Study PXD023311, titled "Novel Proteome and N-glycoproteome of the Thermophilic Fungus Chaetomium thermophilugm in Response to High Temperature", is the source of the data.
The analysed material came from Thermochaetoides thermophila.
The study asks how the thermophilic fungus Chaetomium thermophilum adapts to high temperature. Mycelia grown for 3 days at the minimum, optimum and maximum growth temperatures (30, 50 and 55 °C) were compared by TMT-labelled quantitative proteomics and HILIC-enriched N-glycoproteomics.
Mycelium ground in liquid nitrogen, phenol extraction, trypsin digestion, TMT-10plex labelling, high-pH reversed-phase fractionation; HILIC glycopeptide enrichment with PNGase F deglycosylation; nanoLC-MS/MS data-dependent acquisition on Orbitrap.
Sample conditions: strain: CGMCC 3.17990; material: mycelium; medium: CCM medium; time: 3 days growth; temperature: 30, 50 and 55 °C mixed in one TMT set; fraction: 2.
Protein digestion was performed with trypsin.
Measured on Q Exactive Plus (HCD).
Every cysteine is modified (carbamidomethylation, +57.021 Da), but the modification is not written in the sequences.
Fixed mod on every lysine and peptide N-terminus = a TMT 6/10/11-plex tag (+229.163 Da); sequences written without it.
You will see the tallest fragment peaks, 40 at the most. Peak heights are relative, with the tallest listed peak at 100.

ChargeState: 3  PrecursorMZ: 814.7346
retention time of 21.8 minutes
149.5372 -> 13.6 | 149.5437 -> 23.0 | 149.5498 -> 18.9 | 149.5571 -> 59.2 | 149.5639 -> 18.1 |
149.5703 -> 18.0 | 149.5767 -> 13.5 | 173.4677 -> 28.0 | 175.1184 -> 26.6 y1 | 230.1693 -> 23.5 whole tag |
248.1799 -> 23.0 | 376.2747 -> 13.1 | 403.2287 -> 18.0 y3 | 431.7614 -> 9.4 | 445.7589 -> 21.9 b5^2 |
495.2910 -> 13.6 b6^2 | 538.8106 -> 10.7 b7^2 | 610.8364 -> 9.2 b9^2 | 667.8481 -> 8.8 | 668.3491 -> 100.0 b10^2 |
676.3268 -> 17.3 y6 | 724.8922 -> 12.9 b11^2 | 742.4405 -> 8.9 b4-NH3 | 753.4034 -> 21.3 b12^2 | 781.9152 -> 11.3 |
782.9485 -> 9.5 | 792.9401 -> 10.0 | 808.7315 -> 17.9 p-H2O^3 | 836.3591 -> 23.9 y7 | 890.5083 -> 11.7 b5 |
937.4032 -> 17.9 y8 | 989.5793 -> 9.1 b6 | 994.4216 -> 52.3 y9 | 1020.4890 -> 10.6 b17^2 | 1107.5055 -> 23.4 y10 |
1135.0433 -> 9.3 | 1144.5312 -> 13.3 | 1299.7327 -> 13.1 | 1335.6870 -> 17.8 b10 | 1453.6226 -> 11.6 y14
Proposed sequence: RPLYMVSSGDLGTCSADLDR
P(correct): 99%
Modified residues: only the fixed ones
Calculated monoisotopic mass: 2441.1882 Da
Precursor mass error: -2.5 ppm
Bond coverage: 11 of 19
Protein match: AAA+ ATPase domain-containing protein (CTHT_0074170, G0SI18)
Species: Chaetomium thermophilum
Neutral mass: 2441.182 Da
Order not shown by the fragments: R1-M5, S8-G9, S15-D17, L18-D19